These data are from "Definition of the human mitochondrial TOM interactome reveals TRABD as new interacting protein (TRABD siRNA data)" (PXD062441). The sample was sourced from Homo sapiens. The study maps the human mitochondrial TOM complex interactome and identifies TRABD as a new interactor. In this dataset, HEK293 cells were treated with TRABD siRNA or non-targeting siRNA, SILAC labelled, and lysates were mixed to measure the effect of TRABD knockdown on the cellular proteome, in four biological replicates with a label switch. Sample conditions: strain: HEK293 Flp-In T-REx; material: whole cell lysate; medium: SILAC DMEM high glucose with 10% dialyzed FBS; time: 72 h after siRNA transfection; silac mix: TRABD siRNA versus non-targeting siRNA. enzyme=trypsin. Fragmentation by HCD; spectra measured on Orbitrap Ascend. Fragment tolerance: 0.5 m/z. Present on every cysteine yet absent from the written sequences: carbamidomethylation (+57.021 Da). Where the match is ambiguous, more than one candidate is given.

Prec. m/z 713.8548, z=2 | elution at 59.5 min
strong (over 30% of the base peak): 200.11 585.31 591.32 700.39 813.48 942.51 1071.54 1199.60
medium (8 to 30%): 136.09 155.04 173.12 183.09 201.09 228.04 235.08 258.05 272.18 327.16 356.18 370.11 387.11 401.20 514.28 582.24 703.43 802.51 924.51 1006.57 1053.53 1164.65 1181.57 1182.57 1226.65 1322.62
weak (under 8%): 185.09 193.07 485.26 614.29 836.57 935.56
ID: NLQEEIDALESR[+10.0083]
Probability: 0.99
PTMs: a heavy SILAC label on R12; Explained intensity: 74%; Taxon: Homo sapiens
Fragment matches: 185.09 (y1); 272.18 (y2); 401.20 (y3); 514.28 (y4); 585.31 (y5); 700.39 (y6); 813.48 (y7); 942.51 (y8); 1071.54 (y9); 1199.60 (y10); 228.04 (b2); 356.18 (b3); 485.26 (b4); 614.29 (b5); 924.51 (y8-H2O); 1053.53 (y9-H2O); 1181.57 (y10-H2O); 1182.57 (y10-NH3); 591.32 (y10-H2O 2+); 200.11 (a2)